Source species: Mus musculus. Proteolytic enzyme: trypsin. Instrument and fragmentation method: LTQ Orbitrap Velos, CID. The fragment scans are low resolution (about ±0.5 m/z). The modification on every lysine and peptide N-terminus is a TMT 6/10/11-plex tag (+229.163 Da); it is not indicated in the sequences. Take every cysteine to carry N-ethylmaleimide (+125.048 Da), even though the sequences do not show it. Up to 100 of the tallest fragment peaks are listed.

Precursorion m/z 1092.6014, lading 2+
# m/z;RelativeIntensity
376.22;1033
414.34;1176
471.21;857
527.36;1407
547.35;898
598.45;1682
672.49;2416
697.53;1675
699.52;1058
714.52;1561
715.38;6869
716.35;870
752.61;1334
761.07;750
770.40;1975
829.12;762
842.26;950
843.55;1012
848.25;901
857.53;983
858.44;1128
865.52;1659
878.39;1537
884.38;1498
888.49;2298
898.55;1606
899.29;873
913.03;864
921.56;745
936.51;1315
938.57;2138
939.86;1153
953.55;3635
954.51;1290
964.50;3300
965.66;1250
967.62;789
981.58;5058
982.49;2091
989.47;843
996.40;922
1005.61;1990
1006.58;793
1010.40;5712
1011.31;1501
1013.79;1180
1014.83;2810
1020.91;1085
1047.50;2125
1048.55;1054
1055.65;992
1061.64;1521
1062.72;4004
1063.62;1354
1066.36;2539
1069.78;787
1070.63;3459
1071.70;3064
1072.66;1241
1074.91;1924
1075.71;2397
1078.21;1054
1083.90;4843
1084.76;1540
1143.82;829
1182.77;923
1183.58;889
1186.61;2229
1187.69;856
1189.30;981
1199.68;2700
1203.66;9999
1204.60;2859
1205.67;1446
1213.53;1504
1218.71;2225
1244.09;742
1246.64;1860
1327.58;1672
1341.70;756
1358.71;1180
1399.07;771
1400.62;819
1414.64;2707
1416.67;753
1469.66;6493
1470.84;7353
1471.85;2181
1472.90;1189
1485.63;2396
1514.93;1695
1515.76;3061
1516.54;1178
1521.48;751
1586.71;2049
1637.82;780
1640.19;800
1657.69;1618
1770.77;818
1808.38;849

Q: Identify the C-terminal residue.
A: The residue is lysine (K).

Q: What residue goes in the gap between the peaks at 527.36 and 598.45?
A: The step is 71.09; alanine (A) has residue mass 71.04 and matches it.

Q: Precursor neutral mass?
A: The neutral mass is 2183.188 Da, from (m/z − 1.00728) × 2.

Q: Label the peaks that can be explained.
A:
y1 +K: 376.22
y3 +GN: 547.35
y5 +PA: 715.38
y6 +Q: 843.55
y8 +CQ: 1199.68
y9 +Q: 1327.58
y10 +S: 1414.64
y11 +A: 1485.63
y12 +T: 1586.71
y13 +A: 1657.69
y14 +L: 1770.77
b2 +AL: 414.34
b3 +L: 527.36
b4 +A: 598.45
b5 +T: 699.52
b6 +A: 770.40
b7 +S: 857.53
b9 +QC: 1213.53
b10 +Q: 1341.70
b11 +Q: 1469.66
b13 +PA: 1637.82
y7-H2O: 953.55
b8-H2O: 967.62
p-H2O^2: 1083.90
y5 M+1: 716.35
y7-H2O M+1: 954.51
b11 M+1: 1470.84

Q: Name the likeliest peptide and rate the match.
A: ALLATASQCQQPAGNK (99%)

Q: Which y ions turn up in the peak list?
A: y1, y3, y5, y6, y8, y9, y10, y11, y12, y13 and y14.

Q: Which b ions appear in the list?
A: b2, b3, b4, b5, b6, b7, b9, b10, b11 and b13.